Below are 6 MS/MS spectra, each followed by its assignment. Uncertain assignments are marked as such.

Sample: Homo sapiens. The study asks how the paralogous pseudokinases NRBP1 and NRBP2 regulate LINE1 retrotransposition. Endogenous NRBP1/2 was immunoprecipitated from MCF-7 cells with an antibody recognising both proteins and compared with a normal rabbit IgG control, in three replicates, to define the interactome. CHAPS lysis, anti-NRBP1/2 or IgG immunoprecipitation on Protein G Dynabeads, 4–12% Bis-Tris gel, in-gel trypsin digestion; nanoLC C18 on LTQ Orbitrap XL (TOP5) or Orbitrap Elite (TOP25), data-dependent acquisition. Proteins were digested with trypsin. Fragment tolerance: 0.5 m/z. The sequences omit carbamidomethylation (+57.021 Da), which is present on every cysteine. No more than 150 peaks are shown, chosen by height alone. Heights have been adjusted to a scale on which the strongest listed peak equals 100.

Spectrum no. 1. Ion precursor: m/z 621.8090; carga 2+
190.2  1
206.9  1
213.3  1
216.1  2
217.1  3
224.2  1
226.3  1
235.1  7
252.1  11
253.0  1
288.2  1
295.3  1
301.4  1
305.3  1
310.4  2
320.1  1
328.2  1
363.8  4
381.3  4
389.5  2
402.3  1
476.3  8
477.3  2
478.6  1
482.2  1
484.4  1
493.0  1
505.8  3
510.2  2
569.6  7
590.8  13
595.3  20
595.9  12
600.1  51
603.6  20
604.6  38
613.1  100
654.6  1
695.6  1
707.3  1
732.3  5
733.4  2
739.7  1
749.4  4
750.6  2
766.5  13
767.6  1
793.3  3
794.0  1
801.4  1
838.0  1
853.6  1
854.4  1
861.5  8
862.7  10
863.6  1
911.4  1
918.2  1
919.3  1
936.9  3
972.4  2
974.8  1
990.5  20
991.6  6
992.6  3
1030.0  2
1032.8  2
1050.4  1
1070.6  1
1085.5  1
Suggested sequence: none found

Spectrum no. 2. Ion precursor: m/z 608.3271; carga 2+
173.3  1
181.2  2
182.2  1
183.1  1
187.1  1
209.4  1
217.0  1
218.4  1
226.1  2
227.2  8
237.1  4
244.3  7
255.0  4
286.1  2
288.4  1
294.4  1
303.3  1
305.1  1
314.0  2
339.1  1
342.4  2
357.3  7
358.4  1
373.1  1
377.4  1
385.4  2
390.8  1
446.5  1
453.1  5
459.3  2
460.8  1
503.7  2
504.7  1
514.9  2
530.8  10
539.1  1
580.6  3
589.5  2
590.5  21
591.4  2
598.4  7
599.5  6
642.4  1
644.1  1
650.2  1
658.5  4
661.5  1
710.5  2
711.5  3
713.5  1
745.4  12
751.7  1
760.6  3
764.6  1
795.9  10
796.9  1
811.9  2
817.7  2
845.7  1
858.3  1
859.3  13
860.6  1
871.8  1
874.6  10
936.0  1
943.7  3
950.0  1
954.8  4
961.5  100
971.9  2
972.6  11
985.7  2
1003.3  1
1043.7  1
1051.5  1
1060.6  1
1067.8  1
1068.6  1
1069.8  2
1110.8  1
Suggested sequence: no reliable match

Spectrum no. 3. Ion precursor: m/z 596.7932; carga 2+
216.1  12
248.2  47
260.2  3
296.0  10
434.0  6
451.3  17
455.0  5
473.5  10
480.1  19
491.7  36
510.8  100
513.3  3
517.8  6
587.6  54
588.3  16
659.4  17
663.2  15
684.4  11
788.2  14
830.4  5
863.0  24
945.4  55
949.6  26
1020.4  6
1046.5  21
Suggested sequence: TAASGAAGDKDTK
How sure: good
Formula: C47H81N15O21 | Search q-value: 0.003
Matched peaks: 216.1 a3, 248.2 y2, 473.5 b11^2 or y4-H2O, 510.8 y11^2, 513.3 b7-NH3, 587.6 precursor-H2O^2, 663.2 y6, 684.4 b9-H2O, 830.4 b10, 945.4 b11, 949.6 y10, 1020.4 y11, 1046.5 b12

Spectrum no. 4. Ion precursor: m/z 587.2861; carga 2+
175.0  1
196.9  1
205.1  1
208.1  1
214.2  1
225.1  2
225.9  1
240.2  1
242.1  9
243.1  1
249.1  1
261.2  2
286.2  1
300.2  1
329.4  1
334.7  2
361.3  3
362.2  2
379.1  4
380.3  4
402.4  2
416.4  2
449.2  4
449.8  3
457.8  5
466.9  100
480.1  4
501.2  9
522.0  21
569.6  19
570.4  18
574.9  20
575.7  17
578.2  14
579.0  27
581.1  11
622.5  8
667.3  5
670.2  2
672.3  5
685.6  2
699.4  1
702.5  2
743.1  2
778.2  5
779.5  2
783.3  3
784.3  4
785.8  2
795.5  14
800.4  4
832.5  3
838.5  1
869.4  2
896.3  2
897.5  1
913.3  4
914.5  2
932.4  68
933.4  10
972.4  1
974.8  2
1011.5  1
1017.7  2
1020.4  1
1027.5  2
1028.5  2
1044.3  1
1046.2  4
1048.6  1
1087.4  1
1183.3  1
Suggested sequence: not identified

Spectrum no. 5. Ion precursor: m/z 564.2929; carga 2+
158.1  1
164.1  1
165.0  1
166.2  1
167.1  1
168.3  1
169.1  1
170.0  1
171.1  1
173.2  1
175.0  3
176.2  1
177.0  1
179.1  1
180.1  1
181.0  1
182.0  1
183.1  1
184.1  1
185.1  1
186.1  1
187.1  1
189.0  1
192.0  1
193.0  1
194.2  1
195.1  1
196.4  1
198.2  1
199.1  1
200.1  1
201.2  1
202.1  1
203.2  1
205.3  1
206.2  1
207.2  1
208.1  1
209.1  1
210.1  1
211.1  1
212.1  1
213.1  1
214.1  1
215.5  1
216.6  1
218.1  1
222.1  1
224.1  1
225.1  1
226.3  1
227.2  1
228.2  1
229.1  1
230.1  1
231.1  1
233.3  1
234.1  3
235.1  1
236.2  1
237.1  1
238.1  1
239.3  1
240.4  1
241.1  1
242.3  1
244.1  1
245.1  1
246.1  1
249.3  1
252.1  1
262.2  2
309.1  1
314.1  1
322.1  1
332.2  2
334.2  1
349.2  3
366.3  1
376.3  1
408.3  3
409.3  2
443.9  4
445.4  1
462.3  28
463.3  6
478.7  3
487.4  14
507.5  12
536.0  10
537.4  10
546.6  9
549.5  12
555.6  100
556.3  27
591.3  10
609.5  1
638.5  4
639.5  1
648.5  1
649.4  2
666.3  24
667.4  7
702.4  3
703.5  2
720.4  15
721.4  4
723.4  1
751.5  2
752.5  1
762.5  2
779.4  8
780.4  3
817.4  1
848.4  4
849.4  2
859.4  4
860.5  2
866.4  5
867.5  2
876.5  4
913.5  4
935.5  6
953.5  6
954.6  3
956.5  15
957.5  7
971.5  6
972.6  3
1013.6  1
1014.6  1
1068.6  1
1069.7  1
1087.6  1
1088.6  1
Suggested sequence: not identified

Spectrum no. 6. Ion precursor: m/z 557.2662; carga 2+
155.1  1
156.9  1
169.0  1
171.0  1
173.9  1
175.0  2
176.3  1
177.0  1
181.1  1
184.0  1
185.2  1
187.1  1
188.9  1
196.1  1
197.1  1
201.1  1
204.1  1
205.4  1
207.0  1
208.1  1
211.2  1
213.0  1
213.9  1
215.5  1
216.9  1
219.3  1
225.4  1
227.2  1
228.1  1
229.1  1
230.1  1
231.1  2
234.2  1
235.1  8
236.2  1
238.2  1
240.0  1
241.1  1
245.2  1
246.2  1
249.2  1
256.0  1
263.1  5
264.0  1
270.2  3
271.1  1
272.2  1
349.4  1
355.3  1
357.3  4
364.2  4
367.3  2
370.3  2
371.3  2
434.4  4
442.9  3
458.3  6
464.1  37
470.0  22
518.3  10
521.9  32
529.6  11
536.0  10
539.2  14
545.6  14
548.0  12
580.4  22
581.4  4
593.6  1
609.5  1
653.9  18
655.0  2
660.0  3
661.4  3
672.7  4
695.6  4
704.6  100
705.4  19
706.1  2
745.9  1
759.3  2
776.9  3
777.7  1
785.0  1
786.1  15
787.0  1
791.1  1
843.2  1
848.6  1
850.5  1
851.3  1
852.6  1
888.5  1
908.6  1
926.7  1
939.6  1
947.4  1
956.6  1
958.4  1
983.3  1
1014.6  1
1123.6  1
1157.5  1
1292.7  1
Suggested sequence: no confident match